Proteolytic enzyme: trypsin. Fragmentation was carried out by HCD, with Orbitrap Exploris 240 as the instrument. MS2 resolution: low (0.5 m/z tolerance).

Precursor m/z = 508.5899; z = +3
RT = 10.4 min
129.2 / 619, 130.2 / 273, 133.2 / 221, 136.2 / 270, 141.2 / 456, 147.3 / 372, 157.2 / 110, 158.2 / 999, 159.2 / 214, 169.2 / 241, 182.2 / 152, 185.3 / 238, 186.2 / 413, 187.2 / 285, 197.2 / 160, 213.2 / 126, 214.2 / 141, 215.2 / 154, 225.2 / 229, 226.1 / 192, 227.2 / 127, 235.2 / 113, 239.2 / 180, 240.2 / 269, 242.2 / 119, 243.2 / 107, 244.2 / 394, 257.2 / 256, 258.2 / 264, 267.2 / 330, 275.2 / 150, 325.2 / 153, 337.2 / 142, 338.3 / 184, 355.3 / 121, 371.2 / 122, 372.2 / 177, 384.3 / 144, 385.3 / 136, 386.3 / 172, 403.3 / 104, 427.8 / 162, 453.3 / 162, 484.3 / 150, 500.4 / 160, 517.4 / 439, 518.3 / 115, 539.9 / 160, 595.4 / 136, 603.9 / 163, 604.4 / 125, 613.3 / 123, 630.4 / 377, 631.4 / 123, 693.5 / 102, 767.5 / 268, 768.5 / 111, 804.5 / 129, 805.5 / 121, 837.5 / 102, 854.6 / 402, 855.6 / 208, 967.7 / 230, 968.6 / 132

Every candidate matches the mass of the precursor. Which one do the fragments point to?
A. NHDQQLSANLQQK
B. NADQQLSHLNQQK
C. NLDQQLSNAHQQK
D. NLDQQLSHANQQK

B
Matched b and y fragment ions: 5 for A, 12 for B, 4 for C and 4 for D.

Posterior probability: 0.99
Peak labels: 129.2 = y1-18, 147.3 = y1, 158.2 = a2, 169.2 = b2-17, 186.2 = b2, 257.2 = y2-18, 258.2 = y2-17, 275.2 = y2, 384.3 = y6^2+, 386.3 = y3-17, 403.3 = y3, 427.8 = y7^2+, 484.3 = y8^2+, 500.4 = y4-17, 517.4 = y4, 518.3 = y4 iso1, 630.4 = y5, 631.4 = y5 iso1, 767.5 = y6, 768.5 = y6 iso1, 854.6 = y7, 855.6 = y7 iso1, 967.7 = y8, 968.6 = y8 iso1